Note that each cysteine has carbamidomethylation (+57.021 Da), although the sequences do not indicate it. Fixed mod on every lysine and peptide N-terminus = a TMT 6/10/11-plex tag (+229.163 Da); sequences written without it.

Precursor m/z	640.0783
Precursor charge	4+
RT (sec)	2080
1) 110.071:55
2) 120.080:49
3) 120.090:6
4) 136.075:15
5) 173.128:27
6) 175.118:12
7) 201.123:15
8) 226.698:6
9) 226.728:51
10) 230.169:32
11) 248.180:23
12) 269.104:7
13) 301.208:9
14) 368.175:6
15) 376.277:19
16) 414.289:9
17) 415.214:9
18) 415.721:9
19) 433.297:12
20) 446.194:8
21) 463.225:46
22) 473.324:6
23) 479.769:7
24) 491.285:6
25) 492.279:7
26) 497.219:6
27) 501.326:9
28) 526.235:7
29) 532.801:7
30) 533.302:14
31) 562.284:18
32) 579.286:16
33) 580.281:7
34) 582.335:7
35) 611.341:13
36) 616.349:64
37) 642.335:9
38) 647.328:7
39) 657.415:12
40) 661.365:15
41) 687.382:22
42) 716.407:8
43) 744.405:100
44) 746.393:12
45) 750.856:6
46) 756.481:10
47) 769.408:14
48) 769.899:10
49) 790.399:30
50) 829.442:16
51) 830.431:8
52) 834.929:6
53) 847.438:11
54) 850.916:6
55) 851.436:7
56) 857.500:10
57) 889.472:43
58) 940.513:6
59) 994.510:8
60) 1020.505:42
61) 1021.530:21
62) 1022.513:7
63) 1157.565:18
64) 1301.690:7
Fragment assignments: 175.118 y1; 463.225 y5; 562.284 y6; 661.365 y7; 790.399 y8; 889.472 y9; 1020.505 y10; 1157.565 y11; 579.286 y11 2+; 750.856 y14 2+; 850.916 y16 2+; 301.208 b1; 414.289 b2; 501.326 b3; 616.349 b4; 687.382 b5; 744.405 b6; 857.500 b7; 1301.690 b11; 769.408 b13 2+; 834.929 b14 2+; 446.194 y5-NH3; 940.513 b8-H2O; 473.324 a3; 716.407 a6; 173.128 LS-CO internal; 201.123 LS internal; 269.104 HM internal; 368.175 VHM internal; 497.219 HMVE internal; 110.071 imm. H; 230.169 intact tag; 769.899 b13 2+ isotope
Top candidate: ALSDAGLTVEDVHMVEVVGSGSR
How sure: near certain, 99%
Other possibilities: nothing close
Formula: C105[13C]4H182N29[15N]O38S
Error: -8.4 ppm
Intensity explained: 63%
Backbone bonds with an ion: 17 of 22
Precursor neutral mass: 2556.284 Da
Residues whose order the peaks leave open: T8-V9, E10-D11, G19-S22

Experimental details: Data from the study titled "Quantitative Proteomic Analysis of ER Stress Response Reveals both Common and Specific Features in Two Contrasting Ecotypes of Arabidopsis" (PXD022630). The sample under study is from Arabidopsis thaliana. Whole 9-day-old seedlings treated 12 h with 5 µg/mL tunicamycin or untreated; urea lysis, TCA precipitation, trypsin digestion, TMT labelling, high-pH reverse-phase fractionation, nanoLC-MS/MS on Q Exactive Plus. Sample details: material: whole seedlings. Proteins were subjected to digestion with trypsin. Fragmentation method: HCD.